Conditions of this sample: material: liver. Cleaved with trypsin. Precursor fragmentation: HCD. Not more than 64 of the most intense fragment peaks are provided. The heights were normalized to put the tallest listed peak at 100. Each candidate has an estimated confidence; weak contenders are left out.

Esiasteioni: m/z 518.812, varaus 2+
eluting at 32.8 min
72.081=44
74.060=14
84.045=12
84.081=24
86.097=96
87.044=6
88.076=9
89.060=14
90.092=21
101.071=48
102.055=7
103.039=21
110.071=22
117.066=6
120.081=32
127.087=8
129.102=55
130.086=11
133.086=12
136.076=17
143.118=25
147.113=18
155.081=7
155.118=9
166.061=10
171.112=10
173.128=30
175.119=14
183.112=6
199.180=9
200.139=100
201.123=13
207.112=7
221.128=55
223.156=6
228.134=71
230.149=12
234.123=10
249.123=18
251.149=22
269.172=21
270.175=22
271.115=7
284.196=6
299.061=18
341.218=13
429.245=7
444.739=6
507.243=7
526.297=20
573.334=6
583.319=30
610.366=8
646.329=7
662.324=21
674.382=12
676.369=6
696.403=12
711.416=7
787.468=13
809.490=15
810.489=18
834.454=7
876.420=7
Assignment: [Carbamidomethyl]-AVLLGPPGAGK [0.70]; anything else [0.30]
Neutral mass: 1035.609 Da
Ions assigned:
72.081 → imm. V
84.081 → imm. K-NH3
86.097 → imm. L/I
101.071 → a1
129.102 → y1-H2O
130.086 → y1-NH3
147.113 → y1
200.139 → a2
228.134 → b2
284.196 → internal LLG
341.218 → b3
429.245 → y5
526.297 → y6
583.319 → y7
696.403 → y8
809.490 → y9